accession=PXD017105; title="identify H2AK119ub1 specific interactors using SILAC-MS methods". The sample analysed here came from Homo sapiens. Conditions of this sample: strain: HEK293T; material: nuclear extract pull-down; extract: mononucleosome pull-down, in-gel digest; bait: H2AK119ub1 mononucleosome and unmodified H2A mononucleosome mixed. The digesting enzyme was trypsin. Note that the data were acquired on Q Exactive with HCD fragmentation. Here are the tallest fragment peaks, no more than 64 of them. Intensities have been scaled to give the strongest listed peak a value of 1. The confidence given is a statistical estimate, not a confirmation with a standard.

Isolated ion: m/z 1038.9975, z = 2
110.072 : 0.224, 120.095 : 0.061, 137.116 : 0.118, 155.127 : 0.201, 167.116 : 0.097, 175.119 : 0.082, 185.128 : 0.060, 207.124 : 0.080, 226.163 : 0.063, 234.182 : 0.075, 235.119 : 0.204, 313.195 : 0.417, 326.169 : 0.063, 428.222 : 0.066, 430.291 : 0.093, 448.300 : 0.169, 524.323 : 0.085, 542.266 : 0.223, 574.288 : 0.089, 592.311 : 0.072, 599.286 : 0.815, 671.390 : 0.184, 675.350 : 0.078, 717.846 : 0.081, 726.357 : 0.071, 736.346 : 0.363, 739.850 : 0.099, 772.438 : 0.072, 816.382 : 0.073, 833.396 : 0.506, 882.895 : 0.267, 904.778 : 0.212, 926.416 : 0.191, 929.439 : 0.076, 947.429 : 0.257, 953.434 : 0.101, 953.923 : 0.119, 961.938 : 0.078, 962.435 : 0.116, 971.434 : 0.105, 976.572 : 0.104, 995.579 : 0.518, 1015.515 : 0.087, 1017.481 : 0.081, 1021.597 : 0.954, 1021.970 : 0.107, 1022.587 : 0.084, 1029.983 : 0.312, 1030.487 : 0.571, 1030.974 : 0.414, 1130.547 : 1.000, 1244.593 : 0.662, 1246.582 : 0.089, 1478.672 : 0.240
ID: R(+10.01)IMLFTNEDNPHGNDSAK(+8.01), probability 99%
Modified residues: a heavy SILAC label on R1 and a heavy SILAC label on K18 | Elemental formula: C74[13C]12H135N21[15N]6O30S | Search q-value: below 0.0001 | Protein: X-ray repair cross-complementing protein 6 (XRCC6, P12956) | Position in protein: 165-182 | Organism: Homo sapiens | Precursor neutral mass: 2075.980 Da | Order not fixed by the main ion series: R1-L4, N7-E8
Assignments: 110.072 = immonium H; 137.116 = y(1)-H2O; 155.127 = y(1); 207.124 = internal-PH-CO; 226.163 = y(2); 235.119 = internal-PH; 313.195 = y(3); 428.222 = y(4); 524.323 = b(4); 542.266 = y(5); 599.286 = y(6); 671.390 = b(5); 736.346 = y(7); 739.850 = b(12)++; 772.438 = b(6); 833.396 = y(8); 882.895 = b(15)++; 926.416 = b(16)++; 929.439 = y(9)-H2O; 947.429 = y(9); 961.938 = b(17)++; 962.435 = b(17)++ M+1; 1015.515 = b(8); 1029.983 = parent-H2O++; 1030.487 = parent-NH3++; 1130.547 = b(9); 1244.593 = b(10)